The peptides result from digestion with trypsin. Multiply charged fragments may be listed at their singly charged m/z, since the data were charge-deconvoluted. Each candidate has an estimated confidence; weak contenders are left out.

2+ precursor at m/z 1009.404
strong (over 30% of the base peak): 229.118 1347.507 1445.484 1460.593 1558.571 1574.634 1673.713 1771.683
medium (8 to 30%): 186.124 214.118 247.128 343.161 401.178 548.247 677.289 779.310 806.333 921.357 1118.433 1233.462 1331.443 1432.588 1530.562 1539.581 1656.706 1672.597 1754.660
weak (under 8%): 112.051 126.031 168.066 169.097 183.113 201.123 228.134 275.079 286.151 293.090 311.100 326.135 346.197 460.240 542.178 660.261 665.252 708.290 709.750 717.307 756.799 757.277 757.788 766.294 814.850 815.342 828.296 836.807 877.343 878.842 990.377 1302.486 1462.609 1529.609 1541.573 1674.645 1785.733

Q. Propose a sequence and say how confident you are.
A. {"REDFEEDS(+79.97)QDNINVEV": 0.99}

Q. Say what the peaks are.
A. 186.124 (internal-NV-CO); 214.118 (internal-NV); 228.134 (internal-NI); 229.118 (y(2)-H2O); 247.128 (y(2)); 286.151 (b(2)); 343.161 (internal-DNI); 346.197 (y(3)); 401.178 (b(3)); 460.240 (y(4)); 548.247 (b(4)); 660.261 (b(5)-NH3); 677.289 (b(5)); 806.333 (b(6)); 828.296 (b(13)-NH3^2); 836.807 (b(13)^2); 877.343 (b(14)-H2O^2); 921.357 (b(7)); 990.377 (b(8)-H3PO4); 1118.433 (b(9)-H3PO4); 1233.462 (b(10)-H3PO4); 1331.443 (b(10)); 1347.507 (b(11)-H3PO4); 1445.484 (b(11)); 1460.593 (b(12)-H3PO4); 1558.571 (b(12)); 1574.634 (b(13)-H3PO4); 1672.597 (b(13)); 1673.713 (b(14)-H3PO4); 1754.660 (b(14)-NH3); 1771.683 (b(14))

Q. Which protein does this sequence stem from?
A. G-protein coupled receptors family 1 profile domain-containing protein (A0A913XIJ9), residues 334 to 349.

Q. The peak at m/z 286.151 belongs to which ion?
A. The m/z 286.151 peak is b(2), meaning the first 2 residues (RE), charge 1+.